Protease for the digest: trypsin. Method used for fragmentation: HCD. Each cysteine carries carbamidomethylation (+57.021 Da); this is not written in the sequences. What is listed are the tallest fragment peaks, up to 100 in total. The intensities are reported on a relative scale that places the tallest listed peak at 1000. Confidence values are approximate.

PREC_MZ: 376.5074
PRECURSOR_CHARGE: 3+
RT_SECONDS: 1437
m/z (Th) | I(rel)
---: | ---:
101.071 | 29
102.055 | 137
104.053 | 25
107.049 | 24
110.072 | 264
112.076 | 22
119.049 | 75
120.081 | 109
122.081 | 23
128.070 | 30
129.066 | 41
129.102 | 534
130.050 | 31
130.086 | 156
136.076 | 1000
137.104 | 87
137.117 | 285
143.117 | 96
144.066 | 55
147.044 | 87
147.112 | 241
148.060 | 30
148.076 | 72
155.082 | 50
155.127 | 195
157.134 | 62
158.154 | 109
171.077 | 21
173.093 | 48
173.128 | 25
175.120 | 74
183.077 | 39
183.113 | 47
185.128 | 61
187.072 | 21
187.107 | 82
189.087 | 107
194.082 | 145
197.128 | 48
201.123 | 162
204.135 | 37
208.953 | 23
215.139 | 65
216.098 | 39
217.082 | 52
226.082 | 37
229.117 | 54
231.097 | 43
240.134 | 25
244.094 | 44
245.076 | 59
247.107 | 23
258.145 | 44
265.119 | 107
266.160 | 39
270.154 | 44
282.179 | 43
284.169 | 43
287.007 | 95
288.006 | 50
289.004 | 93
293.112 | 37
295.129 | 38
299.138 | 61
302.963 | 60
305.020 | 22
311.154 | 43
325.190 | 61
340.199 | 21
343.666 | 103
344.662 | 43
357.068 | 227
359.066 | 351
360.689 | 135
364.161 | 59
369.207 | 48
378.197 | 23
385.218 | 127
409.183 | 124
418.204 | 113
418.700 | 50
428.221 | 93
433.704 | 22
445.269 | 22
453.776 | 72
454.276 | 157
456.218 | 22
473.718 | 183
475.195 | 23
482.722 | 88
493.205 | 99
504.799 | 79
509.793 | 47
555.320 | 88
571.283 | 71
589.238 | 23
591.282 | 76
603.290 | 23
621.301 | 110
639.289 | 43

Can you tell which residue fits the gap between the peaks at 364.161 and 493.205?
The gap comes to 129.044. The residue that fits is glutamate (E), residue mass 129.043.

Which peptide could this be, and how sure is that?
YEDVKECGK
Confidence: very high

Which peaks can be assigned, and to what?
136.076 imm. Y; 129.102 y1-H2O; 147.112 y1; 473.718 y8-H2O 2+; 130.086 y1-NH3; 102.055 imm. E; 360.689 y6 2+; 418.204 y7 2+; 621.301 y5; 265.119 a2; 493.205 y4; 482.722 y8 2+; 187.107 y2-NH3; 364.161 y3; 311.154 y5 2+; 204.135 y2; 293.112 b2; 603.290 y5-H2O; 475.195 y4-H2O; 247.107 y4 2+

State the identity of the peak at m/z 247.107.
m/z 247.107 is due to y4 2+, that is, the last 4 residues (ECGK), charge 2+.

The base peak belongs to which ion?
The signal at m/z 136.076 corresponds to imm. Y, namely the immonium ion of tyrosine.

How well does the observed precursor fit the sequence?
Calc. m/z 376.5061, error +3.4 ppm.